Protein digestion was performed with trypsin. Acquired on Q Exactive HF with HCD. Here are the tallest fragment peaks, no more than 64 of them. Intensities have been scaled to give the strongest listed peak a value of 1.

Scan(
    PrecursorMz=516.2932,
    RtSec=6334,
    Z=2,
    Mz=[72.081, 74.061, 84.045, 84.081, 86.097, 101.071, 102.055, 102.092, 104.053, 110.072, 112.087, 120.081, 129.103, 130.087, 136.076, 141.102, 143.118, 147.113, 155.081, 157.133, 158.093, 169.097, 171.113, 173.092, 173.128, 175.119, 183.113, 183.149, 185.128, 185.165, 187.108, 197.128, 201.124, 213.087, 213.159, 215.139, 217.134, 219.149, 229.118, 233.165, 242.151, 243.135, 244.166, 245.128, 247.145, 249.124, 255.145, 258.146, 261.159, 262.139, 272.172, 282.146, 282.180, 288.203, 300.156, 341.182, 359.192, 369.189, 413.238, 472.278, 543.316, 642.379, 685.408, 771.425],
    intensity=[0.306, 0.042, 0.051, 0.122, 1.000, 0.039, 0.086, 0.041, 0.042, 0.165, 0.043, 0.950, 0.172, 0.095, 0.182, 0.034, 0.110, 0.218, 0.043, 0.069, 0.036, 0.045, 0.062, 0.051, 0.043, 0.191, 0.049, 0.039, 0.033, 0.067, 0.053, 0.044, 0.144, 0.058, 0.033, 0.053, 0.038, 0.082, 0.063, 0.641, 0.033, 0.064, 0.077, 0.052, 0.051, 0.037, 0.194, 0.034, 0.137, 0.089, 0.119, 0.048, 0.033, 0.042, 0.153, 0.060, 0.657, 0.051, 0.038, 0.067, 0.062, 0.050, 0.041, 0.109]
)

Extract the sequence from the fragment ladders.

With m/z 516.2932 and charge 2+, the precursor has a neutral mass of 1030.572 Da.

Start at 19.018 (water plus a proton) and follow the y series from the C-terminus:
y1 147.113: +128.095 = K
y2 262.139: +115.026 = D
y3 359.192: +97.053 = P
y4 472.278: +113.086 = L/I
y5 543.316: +71.038 = A
y6 642.379: +99.063 = V
y7 771.425: +129.046 = E
Difference between MH+ and the last y ion: 260.15 = a gap that fits F + L/I (order open)

From these steps alone: [260.15]EVALPDK. Each L may be isoleucine.

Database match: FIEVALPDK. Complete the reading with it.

Gap 260.15 -> FI (260.152)
Whole peptide: calculated 1030.570 Da, measured 1030.572.

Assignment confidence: 99%
Matched peaks: y1 at 147.113; y2 at 262.139; y3 at 359.192; y4 at 472.278; y5 at 543.316; y6 at 642.379; y7 at 771.425; b2 at 261.159; y1-H2O at 129.103; y1-NH3 at 130.087; y3-H2O at 341.182; a2 at 233.165; internal VA-CO at 143.118; internal AL-CO at 157.133; internal VA at 171.113; internal AL at 185.128; internal EV-CO at 201.124; internal PD at 213.087; internal IE-CO at 215.139; internal EV at 229.118; internal IE at 243.135; internal EVA-H2O at 282.146; internal ALP at 282.180; internal EVA at 300.156; internal IEVA at 413.238; V immonium at 72.081; E-H2O immonium at 84.045; K-NH3 immonium at 84.081; L/I immonium at 86.097; E immonium at 102.055; F immonium at 120.081